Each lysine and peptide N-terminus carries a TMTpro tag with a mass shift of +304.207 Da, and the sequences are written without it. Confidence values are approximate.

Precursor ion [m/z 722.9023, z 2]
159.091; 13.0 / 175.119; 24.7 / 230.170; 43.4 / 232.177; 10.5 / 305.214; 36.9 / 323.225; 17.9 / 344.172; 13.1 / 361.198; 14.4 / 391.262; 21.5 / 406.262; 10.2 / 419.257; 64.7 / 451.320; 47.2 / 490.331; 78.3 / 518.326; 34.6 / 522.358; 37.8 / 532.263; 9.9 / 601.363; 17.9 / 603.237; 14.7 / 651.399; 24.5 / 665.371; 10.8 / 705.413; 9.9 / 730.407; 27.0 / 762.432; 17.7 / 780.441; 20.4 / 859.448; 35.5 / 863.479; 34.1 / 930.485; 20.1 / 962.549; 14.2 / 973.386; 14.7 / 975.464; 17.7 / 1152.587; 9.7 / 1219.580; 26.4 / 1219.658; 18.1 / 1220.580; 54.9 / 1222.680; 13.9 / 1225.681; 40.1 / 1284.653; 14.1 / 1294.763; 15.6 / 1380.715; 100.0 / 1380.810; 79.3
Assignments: y1 +K at 451.320; y2 +A at 522.358; y3 +E at 651.399; y4 +E at 780.441; b1 +N at 419.257; b2 +V at 518.326; y4-H2O at 762.432; y5-CH4SO at 863.479; y6-CH4SO at 962.549; b3-CH4SO at 601.363; b4-CH4SO at 730.407; b5-CH4SO at 859.448; b6-CH4SO at 930.485; a1 at 391.262; a2 at 490.331; cleaved tag at 305.214
Hits: {"NVM(ox)EEAK": "very high"}
Intensity explained: 47%
Cleavages seen: 6 of 6
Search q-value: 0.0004
Protein match: Coatomer subunit beta' (Copb2, O55029)
Position in protein: 834-840
Precursor neutral mass: 1443.790 Da

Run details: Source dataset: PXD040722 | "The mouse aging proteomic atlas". The material is from Mus musculus. Sample conditions: strain: C57BL/6J; genotype: wild type; mixed in run: ages 6, 15, 24 and 30 months. Proteins were subjected to digestion with trypsin. Source instrument: Orbitrap Fusion Lumos.